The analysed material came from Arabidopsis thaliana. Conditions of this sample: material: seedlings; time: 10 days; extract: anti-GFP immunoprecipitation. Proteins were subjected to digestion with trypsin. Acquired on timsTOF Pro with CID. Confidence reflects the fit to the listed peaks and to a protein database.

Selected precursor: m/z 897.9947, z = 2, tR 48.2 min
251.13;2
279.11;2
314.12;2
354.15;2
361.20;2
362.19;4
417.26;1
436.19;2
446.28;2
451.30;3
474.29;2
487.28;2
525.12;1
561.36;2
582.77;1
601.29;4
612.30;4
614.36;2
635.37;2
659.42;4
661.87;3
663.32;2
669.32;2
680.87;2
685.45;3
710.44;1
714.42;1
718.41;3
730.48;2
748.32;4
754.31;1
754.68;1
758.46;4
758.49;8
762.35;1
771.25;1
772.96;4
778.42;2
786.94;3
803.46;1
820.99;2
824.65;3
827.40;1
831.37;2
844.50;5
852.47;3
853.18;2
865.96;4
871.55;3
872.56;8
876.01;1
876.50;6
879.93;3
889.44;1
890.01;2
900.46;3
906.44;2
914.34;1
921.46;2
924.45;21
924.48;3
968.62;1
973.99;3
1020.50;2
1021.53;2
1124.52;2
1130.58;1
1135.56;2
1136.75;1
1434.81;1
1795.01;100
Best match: FNVLK[+57.0215]VIPAGSSSSFGK, probability 35%
Fragment matches: {"y6": 612.30, "y9": 827.40, "y10": 924.45, "y14": 1434.81, "b6": 758.46, "b7": 871.55, "b8": 968.62, "y10-H2O": 906.44, "y11-NH3": 1020.50}